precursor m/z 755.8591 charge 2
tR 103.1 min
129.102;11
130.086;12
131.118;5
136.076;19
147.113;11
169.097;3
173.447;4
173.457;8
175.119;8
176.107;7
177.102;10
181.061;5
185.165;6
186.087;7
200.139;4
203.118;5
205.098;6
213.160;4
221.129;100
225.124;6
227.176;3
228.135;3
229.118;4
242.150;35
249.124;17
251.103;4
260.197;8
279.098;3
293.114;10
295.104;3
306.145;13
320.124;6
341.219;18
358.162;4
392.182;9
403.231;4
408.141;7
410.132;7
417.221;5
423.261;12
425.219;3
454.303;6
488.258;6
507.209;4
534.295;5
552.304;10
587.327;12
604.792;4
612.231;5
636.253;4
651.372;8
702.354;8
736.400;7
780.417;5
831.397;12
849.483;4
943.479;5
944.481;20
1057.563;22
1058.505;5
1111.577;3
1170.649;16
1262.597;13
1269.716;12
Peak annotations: 147.113 -> y(1), 260.197 -> y(2), 423.261 -> y(3), 552.304 -> y(4), 651.372 -> y(5), 780.417 -> y(6), 943.479 -> y(7), 1058.505 -> y(8), 1262.597 -> y(10), 249.124 -> b(2), 306.145 -> b(3), 129.102 -> y(1)-18, 130.086 -> y(1)-17, 534.295 -> y(4)-18, 221.129 -> a(2), 320.124 -> int GFD, 358.162 -> int EVE, 392.182 -> int YEV, 408.141 -> int DYE, 507.209 -> int DYEV, 136.076 -> imm(Y)
Best candidate: TFGFDYEVEYLK (prob. 99%)
Elemental formula: C73H99N13O22
Bonds covered: 10 of 11
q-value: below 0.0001
Protein match: UDP-3-O-acyl-N-acetylglucosamine deacetylase (lpxC, D5RAK2)
Taxon: Fusobacterium nucleatum
Order not fixed by the main ion series: T1-F2

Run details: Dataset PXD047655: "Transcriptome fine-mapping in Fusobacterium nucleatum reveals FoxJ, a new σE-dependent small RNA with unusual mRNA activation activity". The sample was obtained from Fusobacterium nucleatum subsp. nucleatum ATCC 23726. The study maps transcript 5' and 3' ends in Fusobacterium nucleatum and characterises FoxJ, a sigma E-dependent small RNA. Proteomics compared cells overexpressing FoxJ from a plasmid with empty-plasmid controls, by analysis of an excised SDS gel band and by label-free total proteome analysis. The sample: strain: ATCC 23726; material: cells; genome: NZ_CP028109.1. Enzyme: trypsin. The mass spectrometer used was Orbitrap Fusion, with HCD as the fragmentation method.